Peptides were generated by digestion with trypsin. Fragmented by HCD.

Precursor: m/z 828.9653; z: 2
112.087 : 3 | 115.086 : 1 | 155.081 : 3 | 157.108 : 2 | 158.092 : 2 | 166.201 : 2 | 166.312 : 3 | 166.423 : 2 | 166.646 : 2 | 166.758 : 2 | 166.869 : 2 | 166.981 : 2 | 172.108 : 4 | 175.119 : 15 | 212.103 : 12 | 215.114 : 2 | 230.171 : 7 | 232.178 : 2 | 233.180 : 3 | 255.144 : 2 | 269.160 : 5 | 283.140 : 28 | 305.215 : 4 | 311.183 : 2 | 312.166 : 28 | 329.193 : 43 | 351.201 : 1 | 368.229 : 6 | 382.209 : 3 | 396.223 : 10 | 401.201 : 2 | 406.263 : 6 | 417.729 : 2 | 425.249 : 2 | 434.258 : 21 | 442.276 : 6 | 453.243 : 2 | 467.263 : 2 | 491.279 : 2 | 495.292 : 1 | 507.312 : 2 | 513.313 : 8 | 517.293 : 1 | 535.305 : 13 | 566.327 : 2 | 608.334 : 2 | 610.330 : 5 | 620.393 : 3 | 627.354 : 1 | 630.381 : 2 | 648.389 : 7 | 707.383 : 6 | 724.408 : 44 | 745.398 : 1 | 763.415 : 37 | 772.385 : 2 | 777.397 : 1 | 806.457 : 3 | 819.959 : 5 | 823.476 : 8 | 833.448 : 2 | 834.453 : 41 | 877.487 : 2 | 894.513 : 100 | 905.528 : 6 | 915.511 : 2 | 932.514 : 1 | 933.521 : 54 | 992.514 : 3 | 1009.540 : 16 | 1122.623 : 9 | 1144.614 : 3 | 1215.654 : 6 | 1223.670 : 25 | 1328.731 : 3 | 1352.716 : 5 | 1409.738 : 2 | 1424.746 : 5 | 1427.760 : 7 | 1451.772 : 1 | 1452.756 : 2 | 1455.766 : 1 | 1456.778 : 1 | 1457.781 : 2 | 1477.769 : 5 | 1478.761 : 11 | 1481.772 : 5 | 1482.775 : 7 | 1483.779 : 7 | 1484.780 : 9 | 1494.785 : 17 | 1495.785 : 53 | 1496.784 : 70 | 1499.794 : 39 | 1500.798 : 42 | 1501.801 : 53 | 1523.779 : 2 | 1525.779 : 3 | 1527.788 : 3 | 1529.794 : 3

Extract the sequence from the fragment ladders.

Charge 2+ and m/z 828.9653 put the neutral mass of the precursor at 1655.916 Da.

Starting from water plus a proton (19.018), the y series reads from the C-terminus:
y1 175.119: +156.101 = R
y3 329.193: +154.074 = a gap, perhaps G + P
y4 442.276: +113.083 = L/I
y5 513.313: +71.037 = A
y6 627.354: +114.041 = N
y7 724.408: +97.054 = P
y8 823.476: +99.068 = V
y9 894.513: +71.037 = A
y10 1009.540: +115.027 = D
y11 1122.623: +113.083 = L/I
y12 1223.670: +101.047 = T
The whole peptide (MH+) lies 433.25 above the last y ion, matching E with the terminal +304.21

b series, N-terminal residue first, counted from a proton (1.007):
b1 434.258: +433.251 = E with the terminal +304.21
b2 535.305: +101.047 = T
b3 648.389: +113.084 = L/I
b4 763.415: +115.026 = D
b5 834.453: +71.038 = A
b6 933.521: +99.068 = V
b8 1144.614: +211.093 = a gap, perhaps N + P
b9 1215.654: +71.040 = A
b10 1328.731: +113.077 = L/I
Subtracting water and the last b ion from MH+: 310.18 = a stretch that the mass alone does not identify

Combined: [TMTpro]-ETLDAVPNAL<154.074>R. These steps give only the mass of each gap. Mass does not tell L from I, so L stands for either.

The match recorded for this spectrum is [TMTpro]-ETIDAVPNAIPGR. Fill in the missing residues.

PG weighs 154.074, for the gap of 154.074.
Calculated mass 1655.917 Da; observed 1655.916 Da.

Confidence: 0.99
Annotated peaks: 175.119 is y1; 329.193 is y3; 442.276 is y4; 513.313 is y5; 627.354 is y6; 724.408 is y7; 823.476 is y8; 894.513 is y9; 1009.540 is y10; 1122.623 is y11; 1223.670 is y12; 434.258 is b1; 535.305 is b2; 648.389 is b3; 763.415 is b4; 834.453 is b5; 933.521 is b6; 1144.614 is b8; 1215.654 is b9; 1328.731 is b10; 157.108 is y1-18; 158.092 is y1-17; 215.114 is y2-17; 311.183 is y3-18; 312.166 is y3-17; 425.249 is y4-17; 610.330 is y6-17; 707.383 is y7-17; 806.457 is y8-17; 877.487 is y9-17; 992.514 is y10-17; 517.293 is b2-18; 630.381 is b3-18; 745.398 is b4-18; 915.511 is b6-18; 406.263 is a1; 507.312 is a2; 620.393 is a3; 905.528 is a6; 819.959 is parent-18^2+; 155.081 is internal PG; 212.103 is internal PN; 283.140 is internal PNA; 382.209 is internal AVPN; 396.223 is internal PNAI; 401.201 is internal TIDA; 112.087 is R-17 immonium; 305.215 is cleaved tag